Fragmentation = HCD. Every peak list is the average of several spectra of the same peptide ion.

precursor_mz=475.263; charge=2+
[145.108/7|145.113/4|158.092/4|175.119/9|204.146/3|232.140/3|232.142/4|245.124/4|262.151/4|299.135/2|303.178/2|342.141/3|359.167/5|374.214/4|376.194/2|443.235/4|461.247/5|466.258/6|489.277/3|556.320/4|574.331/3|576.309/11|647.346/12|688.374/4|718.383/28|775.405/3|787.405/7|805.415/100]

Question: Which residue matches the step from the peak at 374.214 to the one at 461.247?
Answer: The match is serine (S): gap 87.033, residue mass 87.032.

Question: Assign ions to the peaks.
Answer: 175.12 is y1 +R; 262.15 is y2 +S; 376.19 is y3 +N; 489.28 is y4 +L; 576.31 is y5 +S; 647.35 is y6 +A; 718.38 is y7 +A; 232.14 is b1 +[iTRAQ4plex]-S; 303.18 is b2 +A; 374.21 is b3 +A; 461.25 is b4 +S; 574.33 is b5 +L; 688.37 is b6 +N; 775.41 is b7 +S; 158.09 is y1-NH3; 245.12 is y2-NH3; 359.17 is y3-NH3; 443.24 is b4-H2O; 556.32 is b5-H2O; 204.15 is a1; 466.26 is p-H2O++; 145.11 is whole tag

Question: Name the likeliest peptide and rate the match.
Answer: [iTRAQ4plex]-SAASLNSR [99%]

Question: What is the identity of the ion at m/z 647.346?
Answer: Identity of m/z 647.346: y6 - the last 6 residues (ASLNSR), charge 1+.

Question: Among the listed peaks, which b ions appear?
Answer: b1, b2, b3, b4, b5, b6 and b7.

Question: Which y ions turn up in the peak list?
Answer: y1, y2, y3, y4, y5, y6 and y7.